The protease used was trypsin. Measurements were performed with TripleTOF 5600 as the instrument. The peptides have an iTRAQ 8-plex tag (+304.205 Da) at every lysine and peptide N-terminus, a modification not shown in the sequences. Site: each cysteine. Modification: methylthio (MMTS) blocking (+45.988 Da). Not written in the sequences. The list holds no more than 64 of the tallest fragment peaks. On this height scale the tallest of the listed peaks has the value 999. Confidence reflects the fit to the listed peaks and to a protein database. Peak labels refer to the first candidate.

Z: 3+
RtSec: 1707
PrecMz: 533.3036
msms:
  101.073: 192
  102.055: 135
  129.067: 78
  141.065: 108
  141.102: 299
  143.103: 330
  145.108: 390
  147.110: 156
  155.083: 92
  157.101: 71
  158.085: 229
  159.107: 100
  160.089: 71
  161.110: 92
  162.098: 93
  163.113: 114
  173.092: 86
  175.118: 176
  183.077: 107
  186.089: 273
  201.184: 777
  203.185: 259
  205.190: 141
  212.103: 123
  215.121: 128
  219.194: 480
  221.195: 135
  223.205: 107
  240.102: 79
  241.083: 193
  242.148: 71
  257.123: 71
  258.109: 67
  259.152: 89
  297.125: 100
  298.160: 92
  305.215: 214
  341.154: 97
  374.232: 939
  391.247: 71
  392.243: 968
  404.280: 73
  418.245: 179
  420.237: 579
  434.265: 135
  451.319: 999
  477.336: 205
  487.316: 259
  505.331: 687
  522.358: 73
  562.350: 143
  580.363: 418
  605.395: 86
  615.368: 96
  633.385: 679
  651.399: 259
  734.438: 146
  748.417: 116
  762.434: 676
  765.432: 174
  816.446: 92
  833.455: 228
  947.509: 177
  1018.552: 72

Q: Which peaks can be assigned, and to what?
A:
ion	m/z
y1 +K	451.32
y2 +E	580.36
y3 +A	651.40
y4 +N	765.43
b1 +S	392.24
b2 +L	505.33
b3 +Q	633.39
b4 +E	762.43
b5 +A	833.46
b6 +N	947.51
b7 +A	1018.55
y2-18	562.35
y4-17	748.42
b2-18	487.32
b3-18	615.37
b5-17	816.45
a2	477.34
a3	605.40
a4	734.44
internal AN	186.09
internal LQ	242.15
internal ANA	257.12
internal QE	258.11
imm. E	102.06
cleaved tag	305.22

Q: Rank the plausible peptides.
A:
1. SLQEANAEK [confident]